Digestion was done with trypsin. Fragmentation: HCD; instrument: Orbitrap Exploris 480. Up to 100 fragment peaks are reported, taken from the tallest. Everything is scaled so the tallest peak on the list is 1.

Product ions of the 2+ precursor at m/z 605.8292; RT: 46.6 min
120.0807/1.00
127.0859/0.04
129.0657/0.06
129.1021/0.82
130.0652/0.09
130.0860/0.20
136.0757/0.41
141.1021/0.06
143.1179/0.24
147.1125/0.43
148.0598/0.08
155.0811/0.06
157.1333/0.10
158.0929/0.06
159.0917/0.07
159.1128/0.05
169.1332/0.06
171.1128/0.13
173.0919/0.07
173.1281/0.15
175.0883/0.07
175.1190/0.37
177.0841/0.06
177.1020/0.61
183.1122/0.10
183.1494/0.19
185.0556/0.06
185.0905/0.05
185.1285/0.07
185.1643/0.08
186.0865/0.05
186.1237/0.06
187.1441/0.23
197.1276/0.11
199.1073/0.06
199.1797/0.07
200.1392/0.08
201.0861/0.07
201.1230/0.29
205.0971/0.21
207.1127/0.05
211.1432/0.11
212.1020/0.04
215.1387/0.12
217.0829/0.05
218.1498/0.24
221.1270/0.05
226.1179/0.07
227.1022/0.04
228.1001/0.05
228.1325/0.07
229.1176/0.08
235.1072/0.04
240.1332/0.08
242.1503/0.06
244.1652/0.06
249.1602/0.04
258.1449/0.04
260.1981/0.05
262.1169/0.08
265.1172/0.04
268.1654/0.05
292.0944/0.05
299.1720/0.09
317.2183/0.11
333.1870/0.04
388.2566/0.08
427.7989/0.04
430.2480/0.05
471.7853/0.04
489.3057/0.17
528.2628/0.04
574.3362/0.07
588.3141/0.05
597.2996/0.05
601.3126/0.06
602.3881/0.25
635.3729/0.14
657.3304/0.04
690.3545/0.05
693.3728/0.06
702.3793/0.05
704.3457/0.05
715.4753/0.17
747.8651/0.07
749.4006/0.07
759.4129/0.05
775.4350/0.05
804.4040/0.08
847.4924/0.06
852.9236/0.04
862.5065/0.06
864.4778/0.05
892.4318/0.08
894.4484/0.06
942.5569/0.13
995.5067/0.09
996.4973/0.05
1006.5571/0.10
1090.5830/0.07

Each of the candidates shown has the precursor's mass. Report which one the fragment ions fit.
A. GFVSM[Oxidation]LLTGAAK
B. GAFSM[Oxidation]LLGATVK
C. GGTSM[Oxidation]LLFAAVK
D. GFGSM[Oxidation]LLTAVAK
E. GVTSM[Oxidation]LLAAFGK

D. Count of matched b and y ions: 4 for A, 2 for B, 4 for C, 12 for D and 2 for E.

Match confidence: 99%
Peak identities: immonium F 120.0807, y1-18 129.1021, y1-17 130.0860, y1 147.1125, a2 177.1020, y2-18 200.1392, y2-17 201.1230, b2 205.0971, y2 218.1498, int(AVA) 242.1503, b3 262.1169, int(GSM[Oxidation]) 292.0944, y3 317.2183, y4 388.2566, y5 489.3057, y6 602.3881, b7-18 704.3457, y7 715.4753, y8 862.5065, b9 894.4484, y10-64 942.5569, y10 1006.5571